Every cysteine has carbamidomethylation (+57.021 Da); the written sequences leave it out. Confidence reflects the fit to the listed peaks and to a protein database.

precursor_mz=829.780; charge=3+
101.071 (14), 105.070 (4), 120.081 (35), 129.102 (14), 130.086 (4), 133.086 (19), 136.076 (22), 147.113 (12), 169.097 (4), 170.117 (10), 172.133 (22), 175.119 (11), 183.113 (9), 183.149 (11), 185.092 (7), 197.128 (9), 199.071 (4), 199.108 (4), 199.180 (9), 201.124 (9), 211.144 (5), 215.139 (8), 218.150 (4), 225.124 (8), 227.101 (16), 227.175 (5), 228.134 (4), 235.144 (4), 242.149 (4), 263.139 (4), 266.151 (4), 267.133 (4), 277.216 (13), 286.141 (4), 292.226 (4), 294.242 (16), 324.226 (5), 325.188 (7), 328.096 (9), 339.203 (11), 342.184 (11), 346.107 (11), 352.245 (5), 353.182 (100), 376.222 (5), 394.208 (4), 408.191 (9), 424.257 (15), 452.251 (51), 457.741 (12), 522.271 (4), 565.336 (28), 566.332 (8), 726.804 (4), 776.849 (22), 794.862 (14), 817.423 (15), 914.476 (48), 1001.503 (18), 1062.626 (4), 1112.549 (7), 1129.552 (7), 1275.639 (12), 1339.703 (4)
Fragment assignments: 147.11 is y1 | 408.19 is y3 | 817.42 is y7 | 914.48 is y8 | 457.74 is y8^2 | 1001.50 is y9 | 1339.70 is y12 | 225.12 is b2 | 353.18 is b3 | 452.25 is b4 | 565.34 is b5 | 129.10 is y1-H2O | 130.09 is y1-NH3 | 1112.55 is y10-NH3 | 197.13 is a2 | 325.19 is a3 | 424.26 is a4 | 169.10 is internal PA | 183.15 is internal PL-CO | 185.09 is internal SP | 199.18 is internal LL-CO | 211.14 is internal PL | 227.18 is internal LL | 228.13 is internal QV | 242.15 is internal LQ | 266.15 is internal PPA | 339.20 is internal PLQ | 394.21 is internal PPAQ | 101.07 is imm. Q
Proposed sequence: (pyro)-QLQVLLLENNPLQSPPAQICTK (confident, 99%)
Calculated mass: 2486.3203 Da | Matched intensity: 56% | Backbone bonds with an ion: 10 of 21 | Observed mass: 2486.318 Da | Residues whose order the peaks leave open: Q1-L2, L6-N10, P11-Q13, P16-I19, C20-T21

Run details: The sample originates from Homo sapiens. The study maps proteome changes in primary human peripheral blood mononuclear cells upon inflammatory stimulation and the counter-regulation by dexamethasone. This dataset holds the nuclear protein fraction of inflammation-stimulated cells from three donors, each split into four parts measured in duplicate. Recorded for this sample: material: peripheral blood mononuclear cells; treatment: inflammatory stimulation; extract: nuclear proteins; method: Q Exactive LC-MS/MS. Digestion: trypsin. Fragmentation technique: HCD.